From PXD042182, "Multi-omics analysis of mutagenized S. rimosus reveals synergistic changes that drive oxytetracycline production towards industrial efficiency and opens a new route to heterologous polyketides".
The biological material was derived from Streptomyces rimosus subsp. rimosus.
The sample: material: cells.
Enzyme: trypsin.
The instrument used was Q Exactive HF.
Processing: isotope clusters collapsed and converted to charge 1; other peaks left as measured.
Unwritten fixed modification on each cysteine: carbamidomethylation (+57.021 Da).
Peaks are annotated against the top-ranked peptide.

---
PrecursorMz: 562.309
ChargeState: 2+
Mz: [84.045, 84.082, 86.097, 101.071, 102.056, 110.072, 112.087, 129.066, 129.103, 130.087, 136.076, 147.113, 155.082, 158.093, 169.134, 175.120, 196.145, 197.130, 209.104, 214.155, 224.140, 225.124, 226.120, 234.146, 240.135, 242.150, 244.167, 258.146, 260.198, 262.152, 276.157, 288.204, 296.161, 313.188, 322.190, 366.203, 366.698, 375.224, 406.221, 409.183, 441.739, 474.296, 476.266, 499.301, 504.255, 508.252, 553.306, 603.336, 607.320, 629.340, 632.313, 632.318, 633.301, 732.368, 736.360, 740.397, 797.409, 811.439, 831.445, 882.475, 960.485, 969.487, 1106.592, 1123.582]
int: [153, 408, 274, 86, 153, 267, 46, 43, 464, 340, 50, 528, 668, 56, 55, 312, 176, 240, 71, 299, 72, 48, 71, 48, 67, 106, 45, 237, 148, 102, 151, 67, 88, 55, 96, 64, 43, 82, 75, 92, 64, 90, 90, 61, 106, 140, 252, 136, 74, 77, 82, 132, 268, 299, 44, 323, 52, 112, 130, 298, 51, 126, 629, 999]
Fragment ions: imm E-H2O (84.045), imm K-NH3 (84.082), imm L/I (86.097), a1 (101.071), imm E (102.056), imm H (110.072), y1-H2O (129.103), y1-NH3 (130.087), y1 (147.113), int. AH (209.104), a2 (214.155), b2-H2O (224.140), b2-NH3 (225.124), b2 (242.150), y2-H2O (258.146), y2 (276.157), b3-NH3 (296.161), b3 (313.188), y3 (375.224), y7^2 (406.221), int. AAHE (409.183), y8^2 (441.739), y4 (474.296), b5-NH3 (504.255), prec-H2O^2 (553.306), y5 (603.336), b6-H2O (632.313), b6-NH3 (633.301), b7-NH3 (732.368), y6 (740.397), y7 (811.439), b8-NH3 (831.445), y8 (882.475), b9-NH3 (960.485)
Interpretation: QLAAHEVVEK (0.99)
PTMs: none
Chemical formula: C49H82N14O16
Calculated monoisotopic mass: 1122.6033 Da
Share of listed intensity explained: 56%
Cleavages seen: 8 of 9
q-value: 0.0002
Protein match: inositol-phosphate phosphatase (suhB1, A0ABY3YVV2)
Location: 54-63
Organism: Streptomyces rimosus
Neutral mass: 1122.603 Da
Stretches of unproven order: Q1-L2